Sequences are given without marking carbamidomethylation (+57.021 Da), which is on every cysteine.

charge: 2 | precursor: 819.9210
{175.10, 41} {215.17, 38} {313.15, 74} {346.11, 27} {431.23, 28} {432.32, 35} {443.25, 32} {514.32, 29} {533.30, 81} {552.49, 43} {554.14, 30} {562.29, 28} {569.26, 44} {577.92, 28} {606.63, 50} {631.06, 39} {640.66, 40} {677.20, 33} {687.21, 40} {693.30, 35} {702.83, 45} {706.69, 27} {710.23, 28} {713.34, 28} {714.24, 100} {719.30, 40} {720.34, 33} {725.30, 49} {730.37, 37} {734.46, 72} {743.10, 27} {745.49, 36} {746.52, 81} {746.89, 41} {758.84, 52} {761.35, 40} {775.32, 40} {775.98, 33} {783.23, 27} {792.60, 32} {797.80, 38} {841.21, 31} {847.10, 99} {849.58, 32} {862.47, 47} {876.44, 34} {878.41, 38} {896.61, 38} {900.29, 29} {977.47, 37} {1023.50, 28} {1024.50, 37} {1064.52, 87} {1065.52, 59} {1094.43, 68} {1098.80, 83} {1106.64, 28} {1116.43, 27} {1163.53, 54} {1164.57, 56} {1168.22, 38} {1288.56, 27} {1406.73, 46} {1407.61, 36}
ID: ALQYVSLSEDTKER, secure
Modifications: none; Calculated mass: 1637.8261 Da; Precursor mass error: +0.8 ppm; Bonds covered: 8 of 13; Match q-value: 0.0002; Observed mass: 1637.827 Da; Order taken from the database: A1-Q3, L7-S8, E9-D10, K12-E13
Peak labels: y1 (175.10) | b3 (313.15) | y3 (432.32) | y4 (533.30) | b8 (862.47) | y8 (977.47) | y9 (1064.52) | y9 13C (1065.52) | b10 (1106.64) | y10 (1163.53)

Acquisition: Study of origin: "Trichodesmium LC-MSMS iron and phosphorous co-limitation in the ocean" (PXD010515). Derived from Trichodesmium erythraeum IMS101. Sample details: strain: IMS101. Proteins were digested with trypsin. The instrument used was Orbitrap Fusion. Low-resolution MS/MS; allow 0.5 m/z on fragment masses.